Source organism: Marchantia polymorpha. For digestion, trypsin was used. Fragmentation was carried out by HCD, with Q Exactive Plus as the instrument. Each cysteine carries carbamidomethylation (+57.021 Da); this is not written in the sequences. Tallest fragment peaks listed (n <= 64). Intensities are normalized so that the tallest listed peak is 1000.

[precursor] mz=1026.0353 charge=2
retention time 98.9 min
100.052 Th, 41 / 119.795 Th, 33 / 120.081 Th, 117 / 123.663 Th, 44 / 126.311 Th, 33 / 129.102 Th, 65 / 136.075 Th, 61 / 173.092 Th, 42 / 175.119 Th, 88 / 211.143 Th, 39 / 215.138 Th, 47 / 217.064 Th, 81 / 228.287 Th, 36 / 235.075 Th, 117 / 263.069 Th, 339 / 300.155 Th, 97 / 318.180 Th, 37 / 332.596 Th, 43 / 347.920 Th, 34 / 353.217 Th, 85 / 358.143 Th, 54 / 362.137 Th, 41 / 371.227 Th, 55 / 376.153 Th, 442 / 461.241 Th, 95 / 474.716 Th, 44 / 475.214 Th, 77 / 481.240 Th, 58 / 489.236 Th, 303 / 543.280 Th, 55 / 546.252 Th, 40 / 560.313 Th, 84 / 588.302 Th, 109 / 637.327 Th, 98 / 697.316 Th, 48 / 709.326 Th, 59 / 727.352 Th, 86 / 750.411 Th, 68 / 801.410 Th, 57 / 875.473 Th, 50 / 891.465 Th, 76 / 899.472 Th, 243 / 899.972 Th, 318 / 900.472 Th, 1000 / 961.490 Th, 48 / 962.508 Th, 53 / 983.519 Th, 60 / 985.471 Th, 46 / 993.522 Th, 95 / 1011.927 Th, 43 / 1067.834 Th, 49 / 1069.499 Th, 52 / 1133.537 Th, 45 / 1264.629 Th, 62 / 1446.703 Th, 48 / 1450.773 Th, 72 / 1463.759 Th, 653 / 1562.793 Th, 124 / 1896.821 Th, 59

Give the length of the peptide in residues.
The peptide is 19 residues long.

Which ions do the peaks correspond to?
y1-H2O	129.10
immonium Y	136.08
a2	235.08
b2	263.07
y3	318.18
b3-H2O	358.14
b3	376.15
a4	461.24
y4	481.24
b4	489.24
a5	560.31
b5	588.30
y6	637.33
y7	750.41
y10	993.52
y14-NH3	1446.70
y14	1463.76

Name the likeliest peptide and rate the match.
{"N(deam)M(ox)IIVPEMIGSVIGVYNGK": "99%"}

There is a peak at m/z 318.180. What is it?
At m/z 318.180: y3, corresponding to the last 3 residues (NGK), charge 1+.

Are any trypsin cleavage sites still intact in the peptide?
None present.

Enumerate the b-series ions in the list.
b2, b3, b4 and b5.

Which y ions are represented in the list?
y3, y4, y6, y7, y10 and y14.